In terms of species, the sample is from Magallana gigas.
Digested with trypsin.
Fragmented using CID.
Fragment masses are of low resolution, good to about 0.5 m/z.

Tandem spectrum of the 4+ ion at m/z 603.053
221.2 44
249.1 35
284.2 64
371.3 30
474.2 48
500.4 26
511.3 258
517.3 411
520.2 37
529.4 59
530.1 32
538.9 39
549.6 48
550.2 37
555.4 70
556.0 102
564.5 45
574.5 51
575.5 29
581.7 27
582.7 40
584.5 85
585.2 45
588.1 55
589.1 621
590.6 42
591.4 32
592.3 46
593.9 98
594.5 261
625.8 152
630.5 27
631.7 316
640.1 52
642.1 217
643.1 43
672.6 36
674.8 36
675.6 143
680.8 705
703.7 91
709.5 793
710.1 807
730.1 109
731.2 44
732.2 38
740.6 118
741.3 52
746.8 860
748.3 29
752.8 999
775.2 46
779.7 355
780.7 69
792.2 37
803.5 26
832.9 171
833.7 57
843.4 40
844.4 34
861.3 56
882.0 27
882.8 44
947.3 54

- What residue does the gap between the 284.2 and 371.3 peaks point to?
  The spacing comes out at 87.1. That corresponds to serine (S), residue mass 87.0.

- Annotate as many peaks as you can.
  642.1 = y12^2; 775.2 = y14^2; 631.7 = y17^3; 680.8 = y18^3; 709.5 = y19^3; 752.8 = y20^3; 284.2 = b3; 371.3 = b4; 584.5 = y11-H2O^2; 511.3 = y14-H2O^3; 517.3 = y5 or y14^3; 832.9 = y15^2 or y8

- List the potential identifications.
  1. GPESFEVDEHPKPQTTLEGLAK (0.99)

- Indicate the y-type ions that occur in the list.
  y12, y14, y17, y18, y19 and y20.

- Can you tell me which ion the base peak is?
  m/z 752.8: y20^3, the last 20 residues (ESFEVDEHPKPQTTLEGLAK), charge 3+.

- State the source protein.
  3-ketoacyl-CoA thiolase, mitochondrial (CGI_10002160, K1PF60), residues 221 to 242 (other genes whose proteins hold it: 4).

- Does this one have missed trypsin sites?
  None were missed.